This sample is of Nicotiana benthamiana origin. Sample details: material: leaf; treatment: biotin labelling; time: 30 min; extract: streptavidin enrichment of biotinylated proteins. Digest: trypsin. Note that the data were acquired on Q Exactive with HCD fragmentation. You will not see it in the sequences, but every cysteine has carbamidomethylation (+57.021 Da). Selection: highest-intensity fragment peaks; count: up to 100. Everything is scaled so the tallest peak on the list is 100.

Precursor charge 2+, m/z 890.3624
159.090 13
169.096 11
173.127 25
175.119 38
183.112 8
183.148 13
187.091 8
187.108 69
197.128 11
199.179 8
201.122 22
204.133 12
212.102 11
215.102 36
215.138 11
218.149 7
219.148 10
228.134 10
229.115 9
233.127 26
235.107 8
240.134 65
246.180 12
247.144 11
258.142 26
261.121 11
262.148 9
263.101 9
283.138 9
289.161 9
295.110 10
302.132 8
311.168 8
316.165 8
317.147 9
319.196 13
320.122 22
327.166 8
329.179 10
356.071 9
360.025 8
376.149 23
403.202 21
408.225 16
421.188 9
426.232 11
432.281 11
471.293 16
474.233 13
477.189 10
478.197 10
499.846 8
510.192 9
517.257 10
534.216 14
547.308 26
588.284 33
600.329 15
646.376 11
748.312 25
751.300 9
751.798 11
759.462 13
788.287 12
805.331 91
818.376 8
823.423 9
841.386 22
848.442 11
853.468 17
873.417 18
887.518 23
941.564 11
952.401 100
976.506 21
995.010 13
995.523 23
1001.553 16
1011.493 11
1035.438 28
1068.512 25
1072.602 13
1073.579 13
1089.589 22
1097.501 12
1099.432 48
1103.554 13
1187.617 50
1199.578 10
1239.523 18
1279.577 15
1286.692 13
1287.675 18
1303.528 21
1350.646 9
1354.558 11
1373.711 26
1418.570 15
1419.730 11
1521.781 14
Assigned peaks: 175.119 -> y1, 289.161 -> y2, 403.202 -> y3, 588.284 -> y5, 748.312 -> y6, 805.331 -> y7, 952.401 -> y8, 1099.432 -> y9, 1303.528 -> y11, 1418.570 -> y12, 215.102 -> b2, 477.189 -> b4, 534.216 -> b5, 1035.438 -> y9-CH4SO, 1239.523 -> y11-CH4SO, 1354.558 -> y12-CH4SO, 187.108 -> a2, 320.122 -> int FDG
Candidate: DVFDGFM[Oxidation]FGCGQNNR (0.99)
Modified residues: oxidation on M7
Molecular formula: C75H106N22O25S2
Precursor error: -2.2 ppm
Matched intensity: 34%
Bonds covered: 12 of 14
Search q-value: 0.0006
Observed mass: 1778.710 Da